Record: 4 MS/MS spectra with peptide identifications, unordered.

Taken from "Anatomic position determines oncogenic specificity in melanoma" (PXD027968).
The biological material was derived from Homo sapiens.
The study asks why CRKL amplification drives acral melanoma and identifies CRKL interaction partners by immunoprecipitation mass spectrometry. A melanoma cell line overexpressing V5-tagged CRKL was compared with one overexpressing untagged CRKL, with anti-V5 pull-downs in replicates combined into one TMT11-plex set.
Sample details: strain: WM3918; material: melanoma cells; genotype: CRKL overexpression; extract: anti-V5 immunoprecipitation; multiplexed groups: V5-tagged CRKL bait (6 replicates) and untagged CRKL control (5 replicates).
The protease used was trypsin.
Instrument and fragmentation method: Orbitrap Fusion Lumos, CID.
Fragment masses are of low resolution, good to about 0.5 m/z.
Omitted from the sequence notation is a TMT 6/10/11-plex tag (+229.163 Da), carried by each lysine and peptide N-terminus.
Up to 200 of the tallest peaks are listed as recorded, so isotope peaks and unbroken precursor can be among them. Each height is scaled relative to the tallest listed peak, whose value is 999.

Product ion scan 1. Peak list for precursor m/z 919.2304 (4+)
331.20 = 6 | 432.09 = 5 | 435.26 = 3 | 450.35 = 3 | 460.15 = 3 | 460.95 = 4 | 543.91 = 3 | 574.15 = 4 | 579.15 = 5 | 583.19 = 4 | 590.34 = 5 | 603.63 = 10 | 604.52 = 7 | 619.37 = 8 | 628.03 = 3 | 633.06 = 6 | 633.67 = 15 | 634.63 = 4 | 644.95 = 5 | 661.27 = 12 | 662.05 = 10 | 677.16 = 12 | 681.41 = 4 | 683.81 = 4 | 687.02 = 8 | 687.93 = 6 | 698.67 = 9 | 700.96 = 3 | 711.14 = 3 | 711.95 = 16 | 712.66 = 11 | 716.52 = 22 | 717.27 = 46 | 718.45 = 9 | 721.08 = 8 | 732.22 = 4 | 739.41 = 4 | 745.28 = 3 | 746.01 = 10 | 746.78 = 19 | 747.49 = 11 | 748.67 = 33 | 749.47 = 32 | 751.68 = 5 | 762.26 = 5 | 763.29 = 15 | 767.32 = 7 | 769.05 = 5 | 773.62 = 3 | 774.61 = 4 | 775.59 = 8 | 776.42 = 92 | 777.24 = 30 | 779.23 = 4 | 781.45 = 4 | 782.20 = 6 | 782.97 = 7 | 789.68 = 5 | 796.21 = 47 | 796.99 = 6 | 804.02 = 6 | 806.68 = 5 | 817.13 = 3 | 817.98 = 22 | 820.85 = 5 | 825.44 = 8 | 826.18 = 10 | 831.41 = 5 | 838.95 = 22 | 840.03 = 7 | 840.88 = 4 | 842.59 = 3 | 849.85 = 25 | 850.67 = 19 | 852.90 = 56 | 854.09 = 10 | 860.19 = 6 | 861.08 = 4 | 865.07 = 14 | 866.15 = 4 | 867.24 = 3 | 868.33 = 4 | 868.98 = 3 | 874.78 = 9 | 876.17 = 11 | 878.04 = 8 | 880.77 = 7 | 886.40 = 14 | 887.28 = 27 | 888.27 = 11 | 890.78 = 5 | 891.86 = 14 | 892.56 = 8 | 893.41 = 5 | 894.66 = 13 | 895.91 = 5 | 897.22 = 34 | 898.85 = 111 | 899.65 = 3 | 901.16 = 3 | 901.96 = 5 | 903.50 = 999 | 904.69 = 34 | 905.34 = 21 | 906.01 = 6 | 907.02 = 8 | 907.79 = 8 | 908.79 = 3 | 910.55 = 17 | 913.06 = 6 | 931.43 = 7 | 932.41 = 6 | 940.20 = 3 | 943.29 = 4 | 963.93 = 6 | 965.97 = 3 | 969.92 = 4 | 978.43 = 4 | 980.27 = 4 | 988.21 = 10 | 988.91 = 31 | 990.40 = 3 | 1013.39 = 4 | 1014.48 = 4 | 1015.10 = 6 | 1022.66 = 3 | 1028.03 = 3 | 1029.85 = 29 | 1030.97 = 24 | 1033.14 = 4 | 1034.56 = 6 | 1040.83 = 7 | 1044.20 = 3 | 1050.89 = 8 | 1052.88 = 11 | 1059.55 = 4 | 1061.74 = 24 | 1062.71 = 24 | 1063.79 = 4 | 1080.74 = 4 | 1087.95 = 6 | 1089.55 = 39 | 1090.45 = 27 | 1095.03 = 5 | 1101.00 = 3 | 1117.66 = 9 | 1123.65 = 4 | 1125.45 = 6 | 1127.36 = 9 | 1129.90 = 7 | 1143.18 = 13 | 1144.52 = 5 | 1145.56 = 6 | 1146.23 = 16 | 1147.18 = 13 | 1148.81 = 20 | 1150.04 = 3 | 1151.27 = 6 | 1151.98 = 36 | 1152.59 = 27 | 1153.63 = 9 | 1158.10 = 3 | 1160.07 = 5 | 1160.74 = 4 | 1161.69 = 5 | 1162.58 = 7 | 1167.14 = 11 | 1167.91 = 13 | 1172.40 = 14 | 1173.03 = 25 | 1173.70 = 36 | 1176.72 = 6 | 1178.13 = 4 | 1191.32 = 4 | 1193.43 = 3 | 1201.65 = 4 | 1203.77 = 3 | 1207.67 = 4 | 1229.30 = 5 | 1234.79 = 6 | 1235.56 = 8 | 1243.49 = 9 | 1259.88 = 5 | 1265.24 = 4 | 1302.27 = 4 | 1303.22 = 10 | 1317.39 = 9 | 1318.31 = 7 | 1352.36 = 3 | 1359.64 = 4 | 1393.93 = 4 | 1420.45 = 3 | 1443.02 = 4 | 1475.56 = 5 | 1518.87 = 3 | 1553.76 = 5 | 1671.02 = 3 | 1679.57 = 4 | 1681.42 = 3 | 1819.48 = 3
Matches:
  TELNYKNTEPVLDSDGSYFM(ox)YSKLR (good, 90%)
Identified fragments: 776.42 b9++, 849.85 y12++, 898.85 y13-H2O++ or y13-NH3++, 988.91 b13++, 1089.55 b15++, 1152.59 b17-H2O++

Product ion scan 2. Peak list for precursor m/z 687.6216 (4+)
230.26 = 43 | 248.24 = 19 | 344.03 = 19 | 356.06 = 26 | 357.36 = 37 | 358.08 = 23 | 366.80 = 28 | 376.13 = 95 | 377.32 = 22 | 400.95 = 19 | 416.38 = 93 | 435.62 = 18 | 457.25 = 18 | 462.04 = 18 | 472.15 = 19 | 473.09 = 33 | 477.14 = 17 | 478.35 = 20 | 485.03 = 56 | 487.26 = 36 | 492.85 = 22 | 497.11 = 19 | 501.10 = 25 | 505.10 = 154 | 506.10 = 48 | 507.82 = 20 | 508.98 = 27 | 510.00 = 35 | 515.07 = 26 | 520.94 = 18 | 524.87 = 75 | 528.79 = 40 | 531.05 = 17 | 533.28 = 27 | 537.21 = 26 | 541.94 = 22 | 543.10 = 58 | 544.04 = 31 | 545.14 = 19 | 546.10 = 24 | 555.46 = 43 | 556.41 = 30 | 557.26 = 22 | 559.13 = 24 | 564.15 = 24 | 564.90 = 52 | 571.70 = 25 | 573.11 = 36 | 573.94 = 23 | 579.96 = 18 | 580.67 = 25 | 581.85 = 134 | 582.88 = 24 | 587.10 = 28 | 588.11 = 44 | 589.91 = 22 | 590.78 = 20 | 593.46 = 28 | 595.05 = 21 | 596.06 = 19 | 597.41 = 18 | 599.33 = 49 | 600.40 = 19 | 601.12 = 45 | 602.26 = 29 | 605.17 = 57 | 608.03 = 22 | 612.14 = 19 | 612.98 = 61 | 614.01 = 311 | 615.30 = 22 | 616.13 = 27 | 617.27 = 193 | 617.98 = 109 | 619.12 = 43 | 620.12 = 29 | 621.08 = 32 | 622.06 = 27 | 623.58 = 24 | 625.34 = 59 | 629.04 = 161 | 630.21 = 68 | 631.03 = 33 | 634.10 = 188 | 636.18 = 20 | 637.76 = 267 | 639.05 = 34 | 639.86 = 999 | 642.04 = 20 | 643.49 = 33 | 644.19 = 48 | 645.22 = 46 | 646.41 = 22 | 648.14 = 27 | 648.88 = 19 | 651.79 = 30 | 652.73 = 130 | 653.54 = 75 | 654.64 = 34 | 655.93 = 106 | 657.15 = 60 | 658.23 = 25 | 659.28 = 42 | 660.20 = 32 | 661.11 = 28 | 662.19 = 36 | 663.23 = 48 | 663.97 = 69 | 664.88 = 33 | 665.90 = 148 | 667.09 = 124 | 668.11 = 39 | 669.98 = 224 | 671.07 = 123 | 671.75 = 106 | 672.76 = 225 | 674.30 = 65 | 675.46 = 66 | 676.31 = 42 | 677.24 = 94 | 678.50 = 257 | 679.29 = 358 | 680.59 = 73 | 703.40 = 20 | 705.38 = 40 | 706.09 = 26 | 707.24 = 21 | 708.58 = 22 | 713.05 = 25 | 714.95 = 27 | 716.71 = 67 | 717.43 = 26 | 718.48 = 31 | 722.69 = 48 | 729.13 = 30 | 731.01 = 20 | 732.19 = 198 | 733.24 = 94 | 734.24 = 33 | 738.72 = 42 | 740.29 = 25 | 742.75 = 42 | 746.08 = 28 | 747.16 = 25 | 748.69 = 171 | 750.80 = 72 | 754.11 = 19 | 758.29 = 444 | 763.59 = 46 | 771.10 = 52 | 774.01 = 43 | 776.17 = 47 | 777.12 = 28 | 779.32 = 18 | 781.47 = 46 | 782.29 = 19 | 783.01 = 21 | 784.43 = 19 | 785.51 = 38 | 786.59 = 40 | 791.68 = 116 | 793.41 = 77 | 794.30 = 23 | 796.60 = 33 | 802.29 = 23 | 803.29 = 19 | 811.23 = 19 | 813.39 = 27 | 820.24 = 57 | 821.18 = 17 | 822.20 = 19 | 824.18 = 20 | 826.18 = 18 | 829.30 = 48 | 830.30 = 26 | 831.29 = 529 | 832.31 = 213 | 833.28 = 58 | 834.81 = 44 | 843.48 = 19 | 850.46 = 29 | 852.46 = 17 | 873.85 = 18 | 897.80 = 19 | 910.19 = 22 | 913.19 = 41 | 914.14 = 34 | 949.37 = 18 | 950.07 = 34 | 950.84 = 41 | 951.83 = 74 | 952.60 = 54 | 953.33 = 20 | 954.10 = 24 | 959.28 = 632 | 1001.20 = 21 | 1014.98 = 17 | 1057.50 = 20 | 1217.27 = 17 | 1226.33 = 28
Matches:
  SQSSIVPEEEQAANKGEEK (firm, 99%)
Identified fragments: 376.13 y1+, 377.32 y1+ iso1, 505.10 y2+, 506.10 y2+ iso1, 581.85 y6++, 617.27 y7++ or y3-NH3+, 634.10 y3+, 639.86 y13+++, 652.73 y8++, 672.76 y14+++, 732.19 b5+, 733.24 b5+ iso1, 748.69 b12-H2O++, 758.29 b12++, 831.29 b6+, 832.31 b6+ iso1, 959.28 y13++

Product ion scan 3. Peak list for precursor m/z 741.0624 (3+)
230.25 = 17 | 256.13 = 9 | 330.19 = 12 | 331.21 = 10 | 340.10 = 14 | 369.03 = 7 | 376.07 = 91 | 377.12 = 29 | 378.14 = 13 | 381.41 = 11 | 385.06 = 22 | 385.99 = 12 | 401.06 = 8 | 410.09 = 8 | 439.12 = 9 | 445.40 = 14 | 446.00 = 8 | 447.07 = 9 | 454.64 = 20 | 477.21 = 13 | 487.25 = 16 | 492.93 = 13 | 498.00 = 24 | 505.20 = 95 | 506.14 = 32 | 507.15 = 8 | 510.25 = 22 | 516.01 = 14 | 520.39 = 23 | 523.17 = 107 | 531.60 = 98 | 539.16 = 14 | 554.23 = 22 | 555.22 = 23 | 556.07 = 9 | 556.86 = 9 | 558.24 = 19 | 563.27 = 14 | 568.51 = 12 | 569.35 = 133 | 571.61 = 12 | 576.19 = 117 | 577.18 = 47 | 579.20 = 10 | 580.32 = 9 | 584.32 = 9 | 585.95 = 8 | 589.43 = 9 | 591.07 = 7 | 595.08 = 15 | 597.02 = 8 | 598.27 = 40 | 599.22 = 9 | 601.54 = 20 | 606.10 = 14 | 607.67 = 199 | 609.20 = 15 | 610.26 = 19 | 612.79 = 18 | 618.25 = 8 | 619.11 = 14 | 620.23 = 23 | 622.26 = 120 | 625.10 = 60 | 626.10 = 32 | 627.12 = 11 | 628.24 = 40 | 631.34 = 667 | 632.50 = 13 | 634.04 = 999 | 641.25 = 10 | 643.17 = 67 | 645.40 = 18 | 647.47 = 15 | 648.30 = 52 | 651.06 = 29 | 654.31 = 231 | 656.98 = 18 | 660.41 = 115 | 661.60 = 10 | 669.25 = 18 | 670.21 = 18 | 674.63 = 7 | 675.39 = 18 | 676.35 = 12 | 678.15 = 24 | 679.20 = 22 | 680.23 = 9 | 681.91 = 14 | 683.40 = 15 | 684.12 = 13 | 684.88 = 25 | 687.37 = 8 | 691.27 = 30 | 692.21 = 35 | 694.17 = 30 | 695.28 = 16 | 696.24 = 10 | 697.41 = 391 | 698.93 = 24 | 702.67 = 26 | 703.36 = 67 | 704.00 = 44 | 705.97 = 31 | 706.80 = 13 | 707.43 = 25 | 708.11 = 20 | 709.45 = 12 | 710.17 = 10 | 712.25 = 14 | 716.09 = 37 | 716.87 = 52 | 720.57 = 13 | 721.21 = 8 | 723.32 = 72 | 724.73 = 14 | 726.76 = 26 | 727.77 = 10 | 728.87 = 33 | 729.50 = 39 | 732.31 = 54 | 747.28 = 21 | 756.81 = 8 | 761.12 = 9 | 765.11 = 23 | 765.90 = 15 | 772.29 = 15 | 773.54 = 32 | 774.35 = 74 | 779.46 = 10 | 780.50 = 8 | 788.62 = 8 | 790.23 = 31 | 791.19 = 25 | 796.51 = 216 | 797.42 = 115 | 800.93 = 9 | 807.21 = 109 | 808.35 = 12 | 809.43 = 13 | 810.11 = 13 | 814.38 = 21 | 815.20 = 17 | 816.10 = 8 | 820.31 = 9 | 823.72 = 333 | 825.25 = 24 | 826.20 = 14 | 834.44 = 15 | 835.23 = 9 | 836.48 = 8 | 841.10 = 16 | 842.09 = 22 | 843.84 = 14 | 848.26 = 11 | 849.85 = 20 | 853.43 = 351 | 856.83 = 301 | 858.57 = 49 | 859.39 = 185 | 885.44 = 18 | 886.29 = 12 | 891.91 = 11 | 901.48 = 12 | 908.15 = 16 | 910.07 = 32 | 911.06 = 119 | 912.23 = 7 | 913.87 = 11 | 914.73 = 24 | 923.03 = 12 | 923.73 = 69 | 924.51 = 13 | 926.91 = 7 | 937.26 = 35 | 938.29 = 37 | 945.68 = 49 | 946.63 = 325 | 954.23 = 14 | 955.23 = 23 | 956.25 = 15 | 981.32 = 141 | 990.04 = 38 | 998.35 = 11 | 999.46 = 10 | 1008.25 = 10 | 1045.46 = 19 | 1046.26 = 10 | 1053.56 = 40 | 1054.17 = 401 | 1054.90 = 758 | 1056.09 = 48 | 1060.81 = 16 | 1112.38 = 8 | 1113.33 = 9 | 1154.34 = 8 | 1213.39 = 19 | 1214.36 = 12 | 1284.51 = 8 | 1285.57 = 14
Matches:
  DDPLTNLNTAFDVAEK (good, 85%)
  something unlisted (speculative, 15%)
Identified fragments: 376.07 y1+, 377.12 y1+ iso1, 505.20 y2+, 506.14 y2+ iso1, 555.22 y8++, 576.19 y3+, 577.18 y3+ iso1, 607.67 b9++, 634.04 b10-H2O++, 790.23 y5+, 823.72 b13++, 859.39 b14++, 937.26 y6+, 981.32 b7-NH3+

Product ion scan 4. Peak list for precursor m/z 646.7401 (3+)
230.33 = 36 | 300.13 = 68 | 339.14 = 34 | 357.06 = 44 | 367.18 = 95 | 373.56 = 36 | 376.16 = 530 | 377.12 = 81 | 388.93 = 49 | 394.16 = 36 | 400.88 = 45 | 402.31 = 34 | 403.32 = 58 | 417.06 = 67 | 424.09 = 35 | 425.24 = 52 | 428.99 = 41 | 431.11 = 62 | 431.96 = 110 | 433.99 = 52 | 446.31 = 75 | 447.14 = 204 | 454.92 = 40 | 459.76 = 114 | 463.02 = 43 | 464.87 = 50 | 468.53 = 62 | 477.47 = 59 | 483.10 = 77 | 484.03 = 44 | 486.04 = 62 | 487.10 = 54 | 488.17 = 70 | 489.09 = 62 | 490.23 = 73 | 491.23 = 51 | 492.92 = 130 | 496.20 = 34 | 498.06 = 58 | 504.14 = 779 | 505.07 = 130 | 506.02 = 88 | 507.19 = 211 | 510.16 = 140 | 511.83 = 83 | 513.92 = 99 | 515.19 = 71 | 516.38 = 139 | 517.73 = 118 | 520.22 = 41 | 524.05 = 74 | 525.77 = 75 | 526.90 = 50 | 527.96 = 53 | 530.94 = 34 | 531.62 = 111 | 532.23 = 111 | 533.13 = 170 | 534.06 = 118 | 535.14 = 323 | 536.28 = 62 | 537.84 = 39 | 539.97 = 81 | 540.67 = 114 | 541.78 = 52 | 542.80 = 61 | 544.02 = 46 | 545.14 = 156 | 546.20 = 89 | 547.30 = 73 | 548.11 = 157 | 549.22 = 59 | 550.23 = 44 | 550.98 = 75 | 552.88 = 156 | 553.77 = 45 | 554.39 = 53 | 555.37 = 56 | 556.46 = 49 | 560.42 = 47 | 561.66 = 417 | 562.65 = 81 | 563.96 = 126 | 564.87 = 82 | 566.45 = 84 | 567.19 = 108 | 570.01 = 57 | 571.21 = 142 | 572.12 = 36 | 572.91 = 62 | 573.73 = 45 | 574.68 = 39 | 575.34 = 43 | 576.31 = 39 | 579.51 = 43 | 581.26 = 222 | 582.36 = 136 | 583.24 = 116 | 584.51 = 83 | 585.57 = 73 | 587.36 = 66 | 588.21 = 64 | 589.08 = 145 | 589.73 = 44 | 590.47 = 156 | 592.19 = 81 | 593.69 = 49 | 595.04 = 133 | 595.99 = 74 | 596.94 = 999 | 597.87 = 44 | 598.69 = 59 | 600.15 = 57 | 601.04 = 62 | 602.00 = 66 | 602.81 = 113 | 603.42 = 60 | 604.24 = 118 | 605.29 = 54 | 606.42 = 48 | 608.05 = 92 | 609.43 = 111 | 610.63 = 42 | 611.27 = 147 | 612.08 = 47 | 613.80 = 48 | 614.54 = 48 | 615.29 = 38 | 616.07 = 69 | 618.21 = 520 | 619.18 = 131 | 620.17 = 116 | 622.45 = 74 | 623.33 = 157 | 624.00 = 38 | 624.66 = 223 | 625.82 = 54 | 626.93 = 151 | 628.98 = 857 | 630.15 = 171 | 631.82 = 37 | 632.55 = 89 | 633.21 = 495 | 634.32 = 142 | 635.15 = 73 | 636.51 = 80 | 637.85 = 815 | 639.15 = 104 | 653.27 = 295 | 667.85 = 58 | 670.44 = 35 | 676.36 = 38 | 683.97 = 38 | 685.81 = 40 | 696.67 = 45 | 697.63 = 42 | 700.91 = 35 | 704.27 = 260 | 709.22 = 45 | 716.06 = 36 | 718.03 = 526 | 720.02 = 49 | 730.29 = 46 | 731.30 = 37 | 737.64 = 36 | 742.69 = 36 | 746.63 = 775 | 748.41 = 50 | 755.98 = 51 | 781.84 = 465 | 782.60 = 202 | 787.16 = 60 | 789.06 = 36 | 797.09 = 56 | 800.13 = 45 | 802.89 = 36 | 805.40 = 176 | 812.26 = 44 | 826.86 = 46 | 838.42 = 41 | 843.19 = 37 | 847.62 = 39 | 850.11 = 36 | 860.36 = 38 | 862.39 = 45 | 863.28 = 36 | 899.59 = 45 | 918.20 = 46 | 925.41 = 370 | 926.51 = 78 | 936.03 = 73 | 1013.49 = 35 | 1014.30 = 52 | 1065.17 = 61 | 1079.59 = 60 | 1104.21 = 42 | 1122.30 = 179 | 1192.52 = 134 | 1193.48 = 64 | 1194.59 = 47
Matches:
  IQLLDLPGIIEGAK (good, 95%)
Identified fragments: 376.16 y1+, 377.12 y1+ iso1, 447.14 y2+, 504.14 y3+, 505.07 y3+ iso1, 507.19 y8++, 511.83 b7++, 540.67 b8++, 563.96 y9++, 567.19 b3-NH3+, 596.94 b9++, 633.21 y4+, 634.32 y4+ iso1, 653.27 b10++, 718.03 b11++, 746.63 b12++, 781.84 b13++, 812.26 b5+, 925.41 b6+, 926.51 b6+ iso1, 1013.49 y8+, 1079.59 b8+, 1192.52 b9+, 1193.48 b9+ iso1